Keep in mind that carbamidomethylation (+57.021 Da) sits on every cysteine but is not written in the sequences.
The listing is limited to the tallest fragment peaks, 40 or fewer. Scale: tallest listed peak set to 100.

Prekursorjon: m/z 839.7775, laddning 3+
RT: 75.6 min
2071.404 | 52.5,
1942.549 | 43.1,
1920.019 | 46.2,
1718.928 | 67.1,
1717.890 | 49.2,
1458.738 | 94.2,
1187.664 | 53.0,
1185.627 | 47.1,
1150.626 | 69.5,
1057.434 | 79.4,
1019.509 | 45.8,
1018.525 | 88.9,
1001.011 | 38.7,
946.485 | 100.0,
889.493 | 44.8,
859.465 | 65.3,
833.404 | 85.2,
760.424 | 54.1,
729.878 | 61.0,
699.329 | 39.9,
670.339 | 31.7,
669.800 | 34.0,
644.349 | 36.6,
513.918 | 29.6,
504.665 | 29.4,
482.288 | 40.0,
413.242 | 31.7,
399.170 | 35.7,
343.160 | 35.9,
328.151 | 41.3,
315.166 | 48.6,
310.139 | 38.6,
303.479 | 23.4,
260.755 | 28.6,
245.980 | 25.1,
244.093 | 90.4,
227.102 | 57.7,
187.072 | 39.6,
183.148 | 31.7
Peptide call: IGGEAELYIIPETIEEVQWTVK (high, 90%)
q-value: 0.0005
Source protein: UDP-N-acetylenolpyruvoylglucosamine reductase (murB, B0MAQ9)
Organism: Anaerostipes caccae
Measured neutral mass: 2516.311 Da
Residues the ladder does not order: I1-L7, P11-I14, V17-K22
Peak assignments: 946.485 = b9+ | 1458.738 = y12+ | 244.093 = int GGE | 1018.525 = y8+ | 833.404 = b8+ | 729.878 = y12++ | 760.424 = y6+ | 889.493 = y7+ | 328.151 = int PET | 310.139 = int PET-H2O | 644.349 = y5-NH3+ | 670.339 = b7+

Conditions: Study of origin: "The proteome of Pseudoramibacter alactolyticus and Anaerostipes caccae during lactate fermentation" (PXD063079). Species listed for the study: Anaerostipes caccae and Pseudoramibacter alactolyticus. Proteomics of the chain-elongating bacteria Pseudoramibacter alactolyticus and Anaerostipes caccae grown on lactate with added acetate. For P. alactolyticus, the effect of leaving out acetate on the soluble proteome was also tested by comparing cultures grown on lactate with and without acetate. Experimental condition: material: cells; time: mid-exponential phase. The enzyme used for digestion was trypsin. Instrument: Q Exactive (fragmentation by HCD).